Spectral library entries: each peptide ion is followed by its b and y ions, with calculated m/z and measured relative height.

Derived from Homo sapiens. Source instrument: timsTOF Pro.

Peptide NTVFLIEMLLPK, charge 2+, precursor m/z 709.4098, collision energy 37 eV
730.417 100 = y6
817.445 68 = b7
843.501 68 = y7
956.585 12 = y8
1103.653 48 = y9

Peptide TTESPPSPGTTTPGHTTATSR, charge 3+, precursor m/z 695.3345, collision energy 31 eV
387.199 100 = y7²⁺
419.177 74 = b4
636.331 42 = y6
784.887 71 = y16²⁺
830.411 66 = y8
833.413 66 = y17²⁺
927.464 79 = y9
1384.682 53 = y14

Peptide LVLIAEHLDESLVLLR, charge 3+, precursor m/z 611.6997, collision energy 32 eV
401.287 38 = y3
500.355 40 = y4
597.846 62 = y10²⁺
613.440 66 = y5
662.367 35 = y11²⁺
697.886 39 = y12²⁺
700.472 23 = y6
754.428 40 = y13²⁺
776.466 34 = b7
810.970 62 = y14²⁺
829.514 28 = y7
860.504 32 = y15²⁺
944.541 43 = y8
1004.578 50 = b9
1057.625 100 = y9
1194.684 28 = y10
1220.652 4 = b11
1394.764 17 = y12

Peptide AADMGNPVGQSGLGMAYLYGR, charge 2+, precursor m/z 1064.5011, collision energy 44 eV
232.140 100 = y2
258.108 46 = b3
389.149 72 = b4
395.204 69 = y3
508.288 43 = y4
560.213 66 = b6
671.351 53 = y5
742.388 84 = y6
756.334 19 = b8
813.356 76 = b9
873.429 50 = y7
930.450 52 = y8
941.415 36 = b10
1028.447 39 = b11
1187.588 48 = y11
1198.552 39 = b13
1315.646 35 = y12
1372.668 72 = y13
1471.736 39 = y14
1568.789 40 = y15

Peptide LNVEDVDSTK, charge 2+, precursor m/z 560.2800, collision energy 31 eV
335.193 71 = y3
571.272 41 = b5
664.315 68 = y6
793.357 54 = y7
892.426 100 = y8
1006.469 60 = y9

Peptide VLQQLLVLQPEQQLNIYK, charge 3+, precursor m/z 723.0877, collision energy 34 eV
423.260 59 = y3
469.277 60 = b4
566.803 86 = y9²⁺
582.361 100 = b5
630.833 48 = y10²⁺
650.387 76 = y5
695.445 80 = b6
794.513 73 = b7
906.504 36 = y7
907.598 30 = b8
1035.547 47 = y8
1132.600 51 = y9
1260.658 55 = y10

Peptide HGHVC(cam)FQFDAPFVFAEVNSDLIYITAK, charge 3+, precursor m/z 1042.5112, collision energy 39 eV
319.198 80 = y3
431.215 58 = b4
432.282 47 = y4
564.738 74 = b9²⁺
595.345 55 = y5
600.256 71 = b10²⁺
722.317 64 = b12²⁺
771.851 66 = b13²⁺
845.385 79 = b14²⁺
880.904 100 = b15²⁺
945.425 85 = b16²⁺
964.014 68 = y17²⁺
994.959 61 = b17²⁺
1013.441 52 = b8
1023.572 65 = y9
1051.981 63 = b18²⁺
1137.615 31 = y10
1199.505 49 = b10
1236.683 45 = y11
1348.159 57 = y23²⁺
1365.726 29 = y12
1443.626 58 = b12

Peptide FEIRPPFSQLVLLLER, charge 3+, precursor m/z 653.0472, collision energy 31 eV
417.246 29 = y3
444.242 48 = b7²⁺
487.758 64 = b8²⁺
530.330 85 = y4
546.303 93 = b4
551.788 88 = b9²⁺
643.356 42 = b5
643.414 67 = y5
657.864 91 = b11²⁺
742.482 90 = y6
770.948 100 = b13²⁺
784.470 78 = y13²⁺
827.490 53 = b14²⁺
841.012 69 = y14²⁺
855.566 55 = y7
887.477 76 = b7
974.509 64 = b8
983.625 45 = y8
1070.657 29 = y9
1102.568 7 = b9
1215.652 46 = b10
1217.725 33 = y10

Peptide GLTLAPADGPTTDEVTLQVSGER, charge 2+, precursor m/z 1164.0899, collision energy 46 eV
448.215 95 = y4
456.282 39 = b5
675.342 84 = y6
889.474 100 = y8
1232.612 10 = y11

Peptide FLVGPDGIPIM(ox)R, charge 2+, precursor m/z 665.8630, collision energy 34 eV
532.291 71 = y4
702.397 100 = y6
799.435 76 = b8
817.424 66 = y7
914.476 25 = y8
971.498 48 = y9